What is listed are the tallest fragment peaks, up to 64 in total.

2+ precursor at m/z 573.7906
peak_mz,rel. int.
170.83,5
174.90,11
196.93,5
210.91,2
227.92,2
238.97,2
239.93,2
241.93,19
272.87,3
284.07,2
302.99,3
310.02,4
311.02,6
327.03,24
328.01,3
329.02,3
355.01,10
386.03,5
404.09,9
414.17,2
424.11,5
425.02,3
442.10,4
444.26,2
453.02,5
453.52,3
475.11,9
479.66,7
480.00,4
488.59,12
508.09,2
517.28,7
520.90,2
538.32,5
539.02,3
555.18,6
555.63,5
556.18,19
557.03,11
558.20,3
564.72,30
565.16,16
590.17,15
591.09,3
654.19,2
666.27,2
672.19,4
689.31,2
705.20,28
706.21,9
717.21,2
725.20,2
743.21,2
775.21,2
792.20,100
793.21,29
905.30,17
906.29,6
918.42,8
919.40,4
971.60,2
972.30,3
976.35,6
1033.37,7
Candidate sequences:
- IGALSDDATQR - 0.50
- LGALSDDATQR - 0.50
I/L variants: identical fragment masses.
Observed mass: 1145.567 Da
Matched peaks, assuming the first: 174.90: y1; 302.99: y2; 404.09: y3; 475.11: y4; 590.17: y5; 705.20: y6; 792.20: y7; 905.30: y8; 976.35: y9; 488.59: y9 2+; 1033.37: y10; 517.28: y10 2+; 170.83: b2; 241.93: b3; 355.01: b4; 442.10: b5; 672.19: b7; 743.21: b8; 972.30: b10; 386.03: y3-H2O; 775.21: y7-NH3; 424.11: b5-H2O; 654.19: b7-H2O; 725.20: b8-H2O; 327.03: a4; 564.72: precursor-H2O 2+; 591.09: y5 isotope; 706.21: y6 isotope; 793.21: y7 isotope; 906.29: y8 isotope

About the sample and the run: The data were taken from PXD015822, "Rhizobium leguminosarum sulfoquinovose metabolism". Source species: Rhizobium cf. leguminosarum. The sample: material: whole cell lysate; treatment: sulfoquinovose. Digestion protease: trypsin. Mass spectrometer LTQ Orbitrap Elite, fragmentation CID. The fragment scans are low resolution (about ±0.5 m/z).